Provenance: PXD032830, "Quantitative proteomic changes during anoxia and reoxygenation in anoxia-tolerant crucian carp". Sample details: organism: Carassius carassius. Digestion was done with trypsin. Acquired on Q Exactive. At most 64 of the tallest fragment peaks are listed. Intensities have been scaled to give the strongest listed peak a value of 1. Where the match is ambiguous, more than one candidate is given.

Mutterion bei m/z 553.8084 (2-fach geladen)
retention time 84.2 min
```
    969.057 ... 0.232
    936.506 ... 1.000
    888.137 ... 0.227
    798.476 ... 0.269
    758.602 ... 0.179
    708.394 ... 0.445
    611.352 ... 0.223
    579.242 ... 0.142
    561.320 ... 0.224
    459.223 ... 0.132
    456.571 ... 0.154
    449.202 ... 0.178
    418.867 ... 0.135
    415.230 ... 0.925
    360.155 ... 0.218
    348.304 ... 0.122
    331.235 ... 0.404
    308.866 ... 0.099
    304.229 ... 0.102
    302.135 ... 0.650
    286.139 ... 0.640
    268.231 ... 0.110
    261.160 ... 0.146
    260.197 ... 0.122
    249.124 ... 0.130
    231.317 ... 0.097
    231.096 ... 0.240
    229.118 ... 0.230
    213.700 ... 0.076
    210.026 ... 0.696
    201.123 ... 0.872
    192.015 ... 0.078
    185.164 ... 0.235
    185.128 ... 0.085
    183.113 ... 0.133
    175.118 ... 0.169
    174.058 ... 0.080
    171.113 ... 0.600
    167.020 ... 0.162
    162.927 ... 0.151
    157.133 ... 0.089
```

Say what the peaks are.
y2 = 260.197; y3 = 331.235; y5 = 561.320; y6 = 708.394; y8 = 936.506; b2 = 171.113; b3 = 286.139; int TEA = 302.135; int FTEA = 449.202

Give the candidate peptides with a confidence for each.
AVDLFTEAIK
P(correct): 0.99

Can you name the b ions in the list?
b2 and b3.

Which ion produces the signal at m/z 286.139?
The peak at m/z 286.139 is the ion b3, which here means the first 3 residues (AVD), charge 1+.